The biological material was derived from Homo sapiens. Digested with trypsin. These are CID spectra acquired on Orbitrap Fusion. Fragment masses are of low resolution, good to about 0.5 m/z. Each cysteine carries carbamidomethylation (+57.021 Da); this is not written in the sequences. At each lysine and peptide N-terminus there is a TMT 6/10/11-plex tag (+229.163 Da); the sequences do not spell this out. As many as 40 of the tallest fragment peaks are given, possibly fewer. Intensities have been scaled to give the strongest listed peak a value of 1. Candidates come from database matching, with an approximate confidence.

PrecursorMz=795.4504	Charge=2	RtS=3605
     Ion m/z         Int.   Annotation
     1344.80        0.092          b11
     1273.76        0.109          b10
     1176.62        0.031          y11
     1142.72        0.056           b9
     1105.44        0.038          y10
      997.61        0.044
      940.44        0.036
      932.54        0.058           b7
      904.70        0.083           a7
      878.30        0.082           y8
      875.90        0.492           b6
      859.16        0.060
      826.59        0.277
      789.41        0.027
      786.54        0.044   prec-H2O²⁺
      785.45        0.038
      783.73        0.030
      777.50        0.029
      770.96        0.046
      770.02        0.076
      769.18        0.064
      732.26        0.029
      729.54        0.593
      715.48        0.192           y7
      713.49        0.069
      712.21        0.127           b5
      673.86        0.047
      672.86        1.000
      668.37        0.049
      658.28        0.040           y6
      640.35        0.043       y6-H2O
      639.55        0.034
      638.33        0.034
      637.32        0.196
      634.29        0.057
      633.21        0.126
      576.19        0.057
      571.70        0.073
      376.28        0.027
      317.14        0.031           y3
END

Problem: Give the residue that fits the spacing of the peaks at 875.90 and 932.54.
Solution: The step is 56.64; glycine (G) has residue mass 57.02 and matches it.

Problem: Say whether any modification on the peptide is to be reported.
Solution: No.

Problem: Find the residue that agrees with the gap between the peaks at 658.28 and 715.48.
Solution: gap=57.20; residue=glycine (G); residue mass=57.02

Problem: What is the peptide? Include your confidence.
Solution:
- AIANLYGPLMALN	confident

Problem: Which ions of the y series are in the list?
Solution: y3, y6, y7, y8, y10 and y11.

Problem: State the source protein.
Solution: Ran GTPase-activating protein 1 (RANGAP1, P46060), residues 531 to 543.